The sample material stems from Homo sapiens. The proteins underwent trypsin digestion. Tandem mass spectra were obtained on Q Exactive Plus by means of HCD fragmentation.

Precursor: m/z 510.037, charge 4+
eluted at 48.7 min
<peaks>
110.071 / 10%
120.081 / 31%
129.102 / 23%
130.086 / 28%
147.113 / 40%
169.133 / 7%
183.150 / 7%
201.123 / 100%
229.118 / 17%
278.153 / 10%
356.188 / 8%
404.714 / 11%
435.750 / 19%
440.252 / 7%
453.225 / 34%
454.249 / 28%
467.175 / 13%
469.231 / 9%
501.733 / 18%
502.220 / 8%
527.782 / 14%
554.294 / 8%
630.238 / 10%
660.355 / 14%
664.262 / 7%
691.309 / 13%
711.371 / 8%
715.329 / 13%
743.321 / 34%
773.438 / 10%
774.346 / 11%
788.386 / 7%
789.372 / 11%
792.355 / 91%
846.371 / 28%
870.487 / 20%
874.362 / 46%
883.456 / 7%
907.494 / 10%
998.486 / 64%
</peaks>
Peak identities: {"147.11": "y1 +K", "660.36": "y6", "773.44": "y7 +L", "870.49": "y8 +P", "435.75": "y8++", "711.37": "b6", "356.19": "b6++", "404.71": "b7++ +P", "907.49": "b8 +V", "454.25": "b8++", "527.78": "b9++ +F", "129.10": "y1-H2O", "130.09": "y1-NH3", "201.12": "y2-NH3", "469.23": "internal PLEE", "110.07": "imm(H)", "120.08": "imm(F)"}
Peptide call: IHHHSVPVFIPLEEIAAK
Reliability: probable, 90%
Mods: none
Chemical formula: C96H149N25O24
Explained intensity: 45%
Cleavages seen: 8 of 17